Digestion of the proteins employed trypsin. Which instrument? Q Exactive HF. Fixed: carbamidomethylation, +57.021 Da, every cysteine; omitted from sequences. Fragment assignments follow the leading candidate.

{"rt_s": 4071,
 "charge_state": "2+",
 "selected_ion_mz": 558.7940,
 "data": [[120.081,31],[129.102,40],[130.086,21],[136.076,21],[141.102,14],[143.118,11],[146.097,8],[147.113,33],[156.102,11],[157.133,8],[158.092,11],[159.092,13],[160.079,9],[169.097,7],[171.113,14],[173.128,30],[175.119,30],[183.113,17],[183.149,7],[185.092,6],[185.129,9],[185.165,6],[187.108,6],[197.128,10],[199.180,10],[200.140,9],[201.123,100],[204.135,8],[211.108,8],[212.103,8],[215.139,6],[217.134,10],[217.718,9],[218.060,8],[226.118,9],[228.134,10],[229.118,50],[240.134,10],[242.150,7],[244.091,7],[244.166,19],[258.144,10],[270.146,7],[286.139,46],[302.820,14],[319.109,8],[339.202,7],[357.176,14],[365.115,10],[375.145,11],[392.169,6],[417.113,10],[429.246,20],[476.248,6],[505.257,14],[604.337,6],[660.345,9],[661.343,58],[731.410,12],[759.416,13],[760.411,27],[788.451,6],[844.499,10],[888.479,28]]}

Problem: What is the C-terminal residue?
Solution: R = arginine.

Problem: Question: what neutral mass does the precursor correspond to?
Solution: Neutral mass = 2 × (m/z − 1.00728) = 1115.573 Da.

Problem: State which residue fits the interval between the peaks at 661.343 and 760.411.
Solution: They sit 99.068 apart, and that matches valine (V) (residue mass 99.068).

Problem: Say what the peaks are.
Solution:
175.119 y1
392.169 y3
505.257 y4
661.343 y6
760.411 y7
888.479 y9
229.118 b2
286.139 b3
357.176 b4
158.092 y1-NH3
375.145 y3-NH3
211.108 b2-H2O
201.123 a2
258.144 a3
143.118 int. LG-CO
171.113 int. LG
218.060 int. CG
228.134 int. GAV
242.150 int. LGA

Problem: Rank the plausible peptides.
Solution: {"DLGAVGVICGR": 0.99}

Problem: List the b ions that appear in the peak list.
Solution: b2, b3 and b4.

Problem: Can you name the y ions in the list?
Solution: y1, y3, y4, y6, y7 and y9.